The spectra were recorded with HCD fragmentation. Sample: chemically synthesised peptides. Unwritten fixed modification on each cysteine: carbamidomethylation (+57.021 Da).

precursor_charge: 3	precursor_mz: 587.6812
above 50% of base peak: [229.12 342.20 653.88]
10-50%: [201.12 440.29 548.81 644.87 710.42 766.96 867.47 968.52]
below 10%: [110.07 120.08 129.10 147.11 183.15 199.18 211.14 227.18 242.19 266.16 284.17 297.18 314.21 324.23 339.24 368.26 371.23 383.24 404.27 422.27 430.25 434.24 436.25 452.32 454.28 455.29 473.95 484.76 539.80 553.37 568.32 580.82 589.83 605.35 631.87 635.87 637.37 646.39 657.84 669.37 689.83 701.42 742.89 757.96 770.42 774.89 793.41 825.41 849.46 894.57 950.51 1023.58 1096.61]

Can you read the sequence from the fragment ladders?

Precursor m/z 587.6812, charge 3+, neutral mass 1760.022 Da.

y series, read from the C-terminus, beginning at water plus a proton (19.018):
y1 147.11: +128.09 = K
y2 284.17: +137.06 = H
y3 383.24: +99.07 = V
y4 454.28: +71.04 = A
y5 568.32: +114.04 = N
y6 669.37: +101.05 = T
y7 770.42: +101.05 = T
y8 867.47: +97.05 = P
y9 968.52: +101.05 = T
y10 1096.61: +128.09 = K
Last y ion to whole peptide (MH+): 664.42 = an unassigned stretch

For the b series, read from the N-terminus and start from a proton (1.007):
b2 229.12: +228.11 = a gap that may be D + L/I, or E + V, or M + P (this step gives no order)
b3 342.20: +113.08 = L/I
b4 455.29: +113.09 = L/I
b? 894.57: +439.28 = an unassigned stretch

Between the cleavages of b 455.29 and y 1096.61, by the precursor mass: 210.14 = a gap that may be L/I + P (this step gives no order)

Partial sequence: [228.11 Da]LL[210.14 Da]KTPTTNAVHK. Mass does not tell L from I, so L stands for either.

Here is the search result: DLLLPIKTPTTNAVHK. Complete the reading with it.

DL weighs 228.111, for the gap of 228.11.
PI weighs 210.137, for the gap of 210.14.
Whole peptide: calculated 1760.020 Da, measured 1760.022.

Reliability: secure
Interpreted peaks:
| m/z | ion |
|---|---|
| 110.07 | Imm-H |
| 129.10 | y1-H2O |
| 147.11 | y1 |
| 183.15 | internal LP-CO |
| 199.18 | internal LL-CO |
| 201.12 | a2 |
| 211.14 | internal LP |
| 227.18 | internal LL |
| 229.12 | b2 |
| 242.19 | internal IK |
| 266.16 | y2-H2O |
| 284.17 | y2 |
| 314.21 | a3 |
| 324.23 | internal LLP |
| 339.24 | internal PIK |
| 342.20 | b3 |
| 383.24 | y3 |
| 434.24 | y8²⁺ |
| 440.29 | internal PIKT |
| 452.32 | internal LPIK |
| 454.28 | y4 |
| 455.29 | b4 |
| 473.95 | y13³⁺ |
| 484.76 | y9²⁺ |
| 539.80 | y10-H2O²⁺ |
| 548.81 | y10²⁺ |
| 568.32 | y5 |
| 605.35 | y11²⁺ |
| 644.87 | y12-H2O²⁺ |
| 653.88 | y12²⁺ |
| 669.37 | y6 |
| 701.42 | y13-H2O²⁺ |
| 710.42 | y13²⁺ |
| 757.96 | y14-H2O²⁺ |
| 766.96 | y14²⁺ |
| 770.42 | y7 |
| 849.46 | y8-H2O |
| 867.47 | y8 |
| 894.57 | b8 |
| 950.51 | y9-H2O |
| 968.52 | y9 |
| 1096.61 | y10 |